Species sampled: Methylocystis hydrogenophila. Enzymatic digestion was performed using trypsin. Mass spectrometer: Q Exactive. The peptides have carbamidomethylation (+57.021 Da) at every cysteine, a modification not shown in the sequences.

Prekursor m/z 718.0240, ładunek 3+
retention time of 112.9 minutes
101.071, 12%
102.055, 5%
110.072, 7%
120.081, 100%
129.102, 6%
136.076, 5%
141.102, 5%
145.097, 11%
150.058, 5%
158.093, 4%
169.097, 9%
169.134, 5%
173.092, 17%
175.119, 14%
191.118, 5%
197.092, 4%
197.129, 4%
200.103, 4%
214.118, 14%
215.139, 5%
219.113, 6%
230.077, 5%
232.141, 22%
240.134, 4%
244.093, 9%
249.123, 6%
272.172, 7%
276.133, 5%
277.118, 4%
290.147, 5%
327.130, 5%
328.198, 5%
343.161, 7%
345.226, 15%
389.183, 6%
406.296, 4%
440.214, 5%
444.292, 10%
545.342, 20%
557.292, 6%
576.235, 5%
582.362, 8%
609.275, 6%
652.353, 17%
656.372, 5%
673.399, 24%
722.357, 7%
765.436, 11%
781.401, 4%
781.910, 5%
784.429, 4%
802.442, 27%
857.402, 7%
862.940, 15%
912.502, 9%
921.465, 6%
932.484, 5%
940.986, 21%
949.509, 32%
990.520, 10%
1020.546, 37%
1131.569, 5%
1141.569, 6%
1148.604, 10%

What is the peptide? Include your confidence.
VNETLADNFQAFEQTVLGR (confident)

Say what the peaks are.
120.081 [Imm-F], 1020.546 [y(9)], 949.509 [y(8)], 802.442 [y(7)], 673.399 [y(6)], 232.141 [y(2)], 545.342 [y(5)], 345.226 [y(3)], 175.119 [y(1)], 214.118 [b(2)], 101.071 [Imm-Q], 1148.604 [y(10)], 444.292 [y(4)], 244.093 [internal-NE], 857.402 [b(8)], 343.161 [b(3)], 249.123 [internal-FE-CO], 557.292 [b(5)], 219.113 [internal-AF], 1131.569 [y(10)-NH3], 328.198 [y(3)-NH3], 215.139 [internal-TL], 102.055 [Imm-E], 230.077 [internal-DN], 191.118 [internal-AF-CO], 932.484 [y(8)-NH3], 656.372 [y(6)-NH3], 276.133 [internal-FQ], 277.118 [internal-FE], 197.129 [internal-TL-H2O], 200.103 [internal-QA], 197.092 [b(2)-NH3], 784.429 [y(7)-H2O], 158.093 [y(1)-NH3]

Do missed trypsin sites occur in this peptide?
No site was missed.

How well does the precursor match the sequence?
Theoretical m/z = 718.0272, thus error = -4.4 ppm.

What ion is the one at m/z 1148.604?
m/z 1148.604: y(10), the last 10 residues (QAFEQTVLGR), charge 1+.